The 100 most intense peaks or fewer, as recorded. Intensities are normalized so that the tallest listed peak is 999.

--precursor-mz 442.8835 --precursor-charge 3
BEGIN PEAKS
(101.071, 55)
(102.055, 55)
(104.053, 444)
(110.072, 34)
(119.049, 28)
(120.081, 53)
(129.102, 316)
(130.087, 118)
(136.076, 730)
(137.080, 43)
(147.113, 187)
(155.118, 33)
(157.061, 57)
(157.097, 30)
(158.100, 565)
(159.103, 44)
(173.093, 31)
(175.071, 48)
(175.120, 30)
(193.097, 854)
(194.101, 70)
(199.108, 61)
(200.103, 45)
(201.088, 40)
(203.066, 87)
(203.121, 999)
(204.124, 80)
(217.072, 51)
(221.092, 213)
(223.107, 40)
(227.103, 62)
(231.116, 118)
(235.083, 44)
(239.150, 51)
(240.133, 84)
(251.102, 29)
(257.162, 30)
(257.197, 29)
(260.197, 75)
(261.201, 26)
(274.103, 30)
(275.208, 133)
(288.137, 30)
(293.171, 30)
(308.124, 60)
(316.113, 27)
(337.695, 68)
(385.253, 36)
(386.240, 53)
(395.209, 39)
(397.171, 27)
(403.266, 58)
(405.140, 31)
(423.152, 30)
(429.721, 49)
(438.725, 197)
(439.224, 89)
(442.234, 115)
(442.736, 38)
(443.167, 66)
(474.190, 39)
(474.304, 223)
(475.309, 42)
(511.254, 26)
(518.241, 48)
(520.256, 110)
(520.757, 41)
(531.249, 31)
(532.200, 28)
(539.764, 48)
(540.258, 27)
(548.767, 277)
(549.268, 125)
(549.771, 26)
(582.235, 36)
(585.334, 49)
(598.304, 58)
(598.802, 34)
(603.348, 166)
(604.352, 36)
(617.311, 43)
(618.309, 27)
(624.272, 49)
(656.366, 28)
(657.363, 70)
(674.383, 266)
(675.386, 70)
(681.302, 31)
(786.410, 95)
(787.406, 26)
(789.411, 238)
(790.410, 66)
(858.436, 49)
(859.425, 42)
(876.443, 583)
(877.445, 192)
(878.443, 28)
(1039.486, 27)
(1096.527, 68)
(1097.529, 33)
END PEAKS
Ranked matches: {"MVGYSDAEAQKK": 0.99}
Modifications: none | Monoisotopic mass: 1325.6286 Da | Precursor mass error: +0.1 ppm | Bond coverage: 11 of 11 | Source protein: Endopeptidase PepO (pepO, D8DUH8) | Taxon: Segatella baroniae | Stretches of unproven order: none
Ion assignments:
| m/z | ion |
|---|---|
| 101.071 | imm Q |
| 102.055 | imm E |
| 104.053 | imm M |
| 129.102 | y1-H2O |
| 130.087 | y1-NH3 |
| 136.076 | imm Y |
| 137.080 | imm Y+i |
| 147.113 | y1 |
| 157.097 | internal VG |
| 173.093 | internal AE-CO |
| 175.071 | internal SD-CO |
| 193.097 | internal GY-CO |
| 194.101 | internal GY-CO+i |
| 200.103 | internal AQ |
| 201.088 | internal AE |
| 203.066 | internal SD |
| 203.121 | a2 |
| 204.124 | a2+i |
| 221.092 | internal GY |
| 223.107 | internal YS-CO |
| 231.116 | b2 |
| 251.102 | internal YS |
| 257.162 | internal QK |
| 257.197 | y2-H2O |
| 274.103 | internal SDA |
| 275.208 | y2 |
| 288.137 | b3 |
| 293.171 | y5-H2O²⁺ |
| 308.124 | internal GYS |
| 316.113 | internal DAE |
| 337.695 | y6²⁺ |
| 385.253 | y3-H2O |
| 386.240 | y3-NH3 |
| 395.209 | y7²⁺ |
| 403.266 | y3 |
| 423.152 | internal GYSD |
| 429.721 | y8-H2O²⁺ |
| 438.725 | y8²⁺ |
| 439.224 | y8²⁺+i |
| 474.304 | y4 |
| 475.309 | y4+i |
| 511.254 | y9-H2O²⁺ |
| 520.256 | y9²⁺ |
| 520.757 | y9²⁺+i |
| 539.764 | y10-H2O²⁺ |
| 540.258 | y10-NH3²⁺ |
| 548.767 | y10²⁺ |
| 549.268 | y10²⁺+i |
| 549.771 | y10²⁺+2i |
| 585.334 | y5-H2O |
| 598.304 | y11²⁺ |
| 598.802 | y11²⁺+i |
| 603.348 | y5 |
| 604.352 | y5+i |
| 657.363 | y6-NH3 |
| 674.383 | y6 |
| 675.386 | y6+i |
| 789.411 | y7 |
| 790.410 | y7+i |
| 858.436 | y8-H2O |
| 876.443 | y8 |
| 877.445 | y8+i |
| 878.443 | y8+2i |
| 1096.527 | y10 |
| 1097.529 | y10+i |

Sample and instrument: The sample was taken from Segatella baroniae B14. Conditions of this sample: strain: B14; material: cells; medium: M2-B. Proteolysis: trypsin. Mass spectrometer: Q Exactive HF. Fragmentation method: HCD.